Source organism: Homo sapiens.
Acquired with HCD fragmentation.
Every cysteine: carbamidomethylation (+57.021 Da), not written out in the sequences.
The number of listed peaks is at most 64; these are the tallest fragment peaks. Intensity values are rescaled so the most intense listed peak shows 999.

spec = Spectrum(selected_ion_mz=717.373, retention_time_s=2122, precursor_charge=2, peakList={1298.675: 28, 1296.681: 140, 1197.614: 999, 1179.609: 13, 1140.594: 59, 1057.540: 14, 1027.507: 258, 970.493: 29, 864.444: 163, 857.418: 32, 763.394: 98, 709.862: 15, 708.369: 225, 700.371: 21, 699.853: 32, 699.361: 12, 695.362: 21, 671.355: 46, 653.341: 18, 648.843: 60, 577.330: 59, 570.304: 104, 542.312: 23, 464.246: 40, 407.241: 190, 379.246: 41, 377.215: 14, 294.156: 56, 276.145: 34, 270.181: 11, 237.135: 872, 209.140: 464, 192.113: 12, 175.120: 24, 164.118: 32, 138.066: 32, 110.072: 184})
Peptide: HVGLYTGEISTTR, probability 99%
Matched intensity: 95%; Bonds covered: 10 of 12; Measured neutral mass: 1432.731 Da; Residues the ladder does not order: G7-E8
Peaks accounted for: 1197.614: y11, 237.135: b2, 209.140: a2, 1027.507: y9, 708.369: precursor-18^2+, 407.241: b4, 110.072: Imm-H, 864.444: y8, 1296.681: y12, 570.304: b5, 763.394: y7, 648.843: y12^2+, 577.330: y5, 1140.594: y10, 294.156: b3, 671.355: b6, 379.246: a4, 464.246: y4, 276.145: b3-18, 857.418: b8, 970.493: b9, 175.120: y1, 542.312: a5, 653.341: b6-18, 377.215: y3, 1057.540: b10, 1179.609: y11-18, 270.181: int. VGL